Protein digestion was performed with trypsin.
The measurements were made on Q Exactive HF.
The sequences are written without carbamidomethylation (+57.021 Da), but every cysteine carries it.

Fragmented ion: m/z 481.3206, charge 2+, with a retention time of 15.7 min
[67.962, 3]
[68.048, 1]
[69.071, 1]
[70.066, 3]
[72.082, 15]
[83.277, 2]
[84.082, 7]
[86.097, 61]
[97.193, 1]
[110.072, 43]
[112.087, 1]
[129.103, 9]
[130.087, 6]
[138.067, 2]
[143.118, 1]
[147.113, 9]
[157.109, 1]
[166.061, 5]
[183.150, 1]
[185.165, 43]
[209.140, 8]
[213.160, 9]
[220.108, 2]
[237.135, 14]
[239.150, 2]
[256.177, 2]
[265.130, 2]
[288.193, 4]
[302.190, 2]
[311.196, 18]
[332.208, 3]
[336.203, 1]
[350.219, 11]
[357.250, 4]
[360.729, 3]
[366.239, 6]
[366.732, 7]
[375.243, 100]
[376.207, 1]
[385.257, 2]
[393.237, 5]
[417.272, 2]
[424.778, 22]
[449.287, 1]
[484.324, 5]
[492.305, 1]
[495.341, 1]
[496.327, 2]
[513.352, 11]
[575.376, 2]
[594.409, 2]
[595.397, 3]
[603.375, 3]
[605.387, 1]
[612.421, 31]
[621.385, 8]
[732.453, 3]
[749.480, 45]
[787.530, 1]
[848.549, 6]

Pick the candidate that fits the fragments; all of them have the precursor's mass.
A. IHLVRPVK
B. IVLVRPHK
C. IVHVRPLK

C - IVHVRPLK.

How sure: 99%
Assigned peaks:
* 147.113 = y1
* 357.250 = y3
* 513.352 = y4
* 612.421 = y5
* 749.480 = y6
* 375.243 = y6^2
* 848.549 = y7
* 424.778 = y7^2
* 213.160 = b2
* 350.219 = b3
* 449.287 = b4
* 605.387 = b5
* 129.103 = y1-H2O
* 130.087 = y1-NH3
* 495.341 = y4-H2O
* 496.327 = y4-NH3
* 595.397 = y5-NH3
* 732.453 = y6-NH3
* 366.732 = y6-NH3^2
* 332.208 = b3-H2O
* 185.165 = a2
* 209.140 = int. VH-CO
* 237.135 = int. VH
* 256.177 = int. VR
* 336.203 = int. VHV
* 393.237 = int. HVR
* 492.305 = int. VHVR
* 70.066 = imm. P
* 72.082 = imm. V
* 84.082 = imm. K-NH3
* 86.097 = imm. L/I
* 110.072 = imm. H
* 112.087 = imm. R-NH3